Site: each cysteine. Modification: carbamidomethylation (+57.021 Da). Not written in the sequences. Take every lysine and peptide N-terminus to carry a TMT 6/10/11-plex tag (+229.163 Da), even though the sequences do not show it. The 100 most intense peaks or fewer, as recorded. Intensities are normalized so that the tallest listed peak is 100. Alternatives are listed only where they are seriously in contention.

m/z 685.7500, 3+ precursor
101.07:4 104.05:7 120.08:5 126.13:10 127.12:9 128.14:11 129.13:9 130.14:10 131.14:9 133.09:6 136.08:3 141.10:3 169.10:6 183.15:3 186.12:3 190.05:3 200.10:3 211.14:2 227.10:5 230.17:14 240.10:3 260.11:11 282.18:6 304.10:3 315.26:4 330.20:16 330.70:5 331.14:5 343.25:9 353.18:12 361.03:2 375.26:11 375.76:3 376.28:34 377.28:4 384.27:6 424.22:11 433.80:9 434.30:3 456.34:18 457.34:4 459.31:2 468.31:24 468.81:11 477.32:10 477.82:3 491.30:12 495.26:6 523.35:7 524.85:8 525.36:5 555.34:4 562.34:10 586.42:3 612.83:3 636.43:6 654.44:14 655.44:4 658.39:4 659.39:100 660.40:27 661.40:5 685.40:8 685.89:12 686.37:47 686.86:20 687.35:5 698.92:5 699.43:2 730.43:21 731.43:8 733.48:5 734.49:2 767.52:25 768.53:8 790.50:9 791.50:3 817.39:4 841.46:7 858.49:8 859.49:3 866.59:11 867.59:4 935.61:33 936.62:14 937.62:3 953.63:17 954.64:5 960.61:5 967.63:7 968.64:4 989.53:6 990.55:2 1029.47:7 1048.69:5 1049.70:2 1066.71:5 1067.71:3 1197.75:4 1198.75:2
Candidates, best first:
#1 LIPTLVSIMQAPADK 99%
Mods: only the fixed ones
Calculated monoisotopic mass: 2054.2215 Da
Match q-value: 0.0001
Protein match: Importin 9 (Ipo9, D4A857)
Location: 647-661
Species: Rattus norvegicus
Measured neutral mass: 2054.228 Da
Peak identities: 101.07 = Q immonium | 104.05 = M immonium | 126.13 = reporter | 127.12 = reporter | 128.14 = reporter | 129.13 = reporter | 130.14 = reporter | 131.14 = reporter | 141.10 = internal AP-CO | 169.10 = internal AP | 183.15 = internal IP-CO | 200.10 = internal QA | 211.14 = internal IP | 230.17 = tag ion | 260.11 = internal MQ | 315.26 = a1 | 330.20 = y4^2 | 330.70 = y4^2 isotope | 331.14 = internal MQA | 343.25 = b1 | 376.28 = y1 | 377.28 = y1 isotope | 456.34 = b2 | 457.34 = b2 isotope | 491.30 = y2 | 562.34 = y3 | 636.43 = b4-H2O | 654.44 = b4 | 655.44 = b4 isotope | 659.39 = y4 | 660.40 = y4 isotope | 661.40 = y4 2nd isotope | 730.43 = y5 | 731.43 = y5 isotope | 767.52 = b5 | 768.53 = b5 isotope | 841.46 = y6-NH3 | 858.49 = y6 | 859.49 = y6 isotope | 866.59 = b6 | 867.59 = b6 isotope | 935.61 = b7-H2O | 936.62 = b7-H2O isotope | 937.62 = b7-H2O 2nd isotope | 953.63 = b7 | 989.53 = y7 | 1048.69 = b8-H2O | 1049.70 = b8-H2O isotope | 1066.71 = b8 | 1067.71 = b8 isotope | 1197.75 = b9 | 1198.75 = b9 isotope

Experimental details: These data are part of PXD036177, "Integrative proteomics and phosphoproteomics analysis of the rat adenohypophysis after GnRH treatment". Taxon: Rattus norvegicus. Experimental condition: material: adenohypophysis; multiplexed conditions: negative control and GnRH (gonadorelin) treated. The digest was prepared with trypsin. How were the spectra acquired? On Q Exactive HF, using HCD.